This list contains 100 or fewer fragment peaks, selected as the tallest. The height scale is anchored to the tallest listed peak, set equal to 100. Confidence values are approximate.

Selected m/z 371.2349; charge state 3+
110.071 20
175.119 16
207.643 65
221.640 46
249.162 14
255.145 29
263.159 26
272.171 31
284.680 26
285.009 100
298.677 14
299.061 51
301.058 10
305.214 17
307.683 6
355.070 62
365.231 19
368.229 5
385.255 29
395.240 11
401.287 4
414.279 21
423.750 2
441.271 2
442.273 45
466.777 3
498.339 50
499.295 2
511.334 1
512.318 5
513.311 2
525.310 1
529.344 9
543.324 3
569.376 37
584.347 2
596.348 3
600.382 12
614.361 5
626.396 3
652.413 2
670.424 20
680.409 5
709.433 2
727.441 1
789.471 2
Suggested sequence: [TMTpro]-HTAIIPR - very high
Mods: a TMTpro tag on the N-terminus; Elemental formula: C44[13C]7H87N13[15N]2O12; Monoisotopic mass: 1110.6834 Da; Precursor error: -0.5 ppm; Share of listed intensity explained: 53%; Precursor neutral mass: 1110.683 Da
Assignments:
* 110.07 = imm(H)
* 175.12 = y1
* 221.64 = b1^2
* 255.15 = y2-17
* 263.16 = b2-18^2
* 272.17 = y2
* 298.68 = b3-18^2
* 305.21 = whole tag
* 307.68 = b3^2
* 365.23 = parent-18^3
* 368.23 = y3-17
* 385.26 = y3
* 414.28 = a1
* 442.27 = b1
* 498.34 = y4
* 525.31 = b2-18
* 543.32 = b2
* 569.38 = y5
* 596.35 = b3-18
* 614.36 = b3
* 652.41 = y6-18
* 670.42 = y6
* 709.43 = b4-18
* 727.44 = b4

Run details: Peptides were produced with trypsin as the protease. Instrument used: Orbitrap Fusion Lumos.